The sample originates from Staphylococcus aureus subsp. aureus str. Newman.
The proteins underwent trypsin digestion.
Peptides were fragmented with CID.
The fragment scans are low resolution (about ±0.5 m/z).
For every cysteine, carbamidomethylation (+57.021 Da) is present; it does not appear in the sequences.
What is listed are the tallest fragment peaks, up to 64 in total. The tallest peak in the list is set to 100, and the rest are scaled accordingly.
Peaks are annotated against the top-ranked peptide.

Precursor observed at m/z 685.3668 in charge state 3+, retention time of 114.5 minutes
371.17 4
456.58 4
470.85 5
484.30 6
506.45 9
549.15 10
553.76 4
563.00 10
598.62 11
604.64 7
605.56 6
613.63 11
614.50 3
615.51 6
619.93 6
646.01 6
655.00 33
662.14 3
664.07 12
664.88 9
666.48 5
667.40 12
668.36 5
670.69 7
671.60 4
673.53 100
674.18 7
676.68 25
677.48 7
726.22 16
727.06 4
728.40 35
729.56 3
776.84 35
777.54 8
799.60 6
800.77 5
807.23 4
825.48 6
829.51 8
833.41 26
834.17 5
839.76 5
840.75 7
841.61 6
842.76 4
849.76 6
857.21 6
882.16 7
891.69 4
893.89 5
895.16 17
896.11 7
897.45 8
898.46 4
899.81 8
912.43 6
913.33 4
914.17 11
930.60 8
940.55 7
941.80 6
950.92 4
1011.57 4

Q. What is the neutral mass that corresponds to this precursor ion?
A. Mass (neutral) 2053.079 Da, computed as (m/z − 1.00728) × 3.

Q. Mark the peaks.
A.
484.30 → y4
728.40 → y6
829.51 → y7
930.60 → y8
940.55 → b9
1011.57 → b10
506.45 → b10(2+)
563.00 → b11(2+)
613.63 → b12(2+)
664.07 → b13(2+)
549.15 → y10-18(2+)
598.62 → y11-18(2+)
676.68 → y13-18(2+)
667.40 → b6-18
655.00 → b13-18(2+)
776.84 → b15-18(2+)
668.36 → b6-18 isotope
729.56 → y6 isotope

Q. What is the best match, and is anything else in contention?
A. THLFEGVGVALTTPFTNNK[Label:13C(6)15N(2)] (very high)

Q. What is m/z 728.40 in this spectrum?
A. The ion y6 gives the peak at m/z 728.40; it corresponds to the last 6 residues (PFTNNK), charge 1+.